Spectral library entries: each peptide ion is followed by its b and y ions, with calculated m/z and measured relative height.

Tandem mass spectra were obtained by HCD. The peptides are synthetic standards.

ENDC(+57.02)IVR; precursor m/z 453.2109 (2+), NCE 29
	175.119 440 y1
	244.093 30 b2
	274.155 50 y4^2
	274.187 999 y2
	331.668 30 y5^2
	359.120 20 b3
	387.271 639 y3
	388.690 10 y6^2
	547.302 380 y4
	662.329 500 y5
	776.372 80 y6

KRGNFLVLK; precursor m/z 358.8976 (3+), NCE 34
	147.113 999 y1
	171.616 20 b3^2
	180.136 10 y3^2
	228.638 40 b4^2
	260.197 739 y2
	285.203 20 b2
	302.172 70 b5^2
	342.225 60 b3
	358.714 130 b6^2
	359.265 360 y3
	456.268 200 b4
	472.349 140 y4
	473.795 20 y8^2
	603.336 260 b5
	619.418 10 y5
	716.420 210 b6
	815.489 70 b7

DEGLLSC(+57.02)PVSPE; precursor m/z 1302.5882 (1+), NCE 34
	148.060 20 y1
	245.077 90 b2
	245.113 829 y2
	302.098 589 b3
	332.145 729 y3
	415.182 609 b4
	431.214 20 y4
	528.266 999 y5
	615.298 140 b6
	688.297 170 y6
	775.329 120 y7
	872.382 30 b8
	971.450 20 b9
	1058.482 40 b10

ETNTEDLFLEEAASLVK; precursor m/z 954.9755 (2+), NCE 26
	147.113 170 y1
	345.140 110 b3
	359.265 80 y3
	446.188 90 b4
	446.297 270 y4
	517.334 190 y5
	588.372 160 y6
	690.258 90 b6
	717.414 310 y7
	803.342 120 b7
	846.457 709 y8
	950.410 70 b8
	959.541 869 y9
	1106.609 999 y10
	1219.693 340 y11
	1334.720 679 y12
	1463.763 350 y13
	1564.810 140 y14
	1678.853 80 y15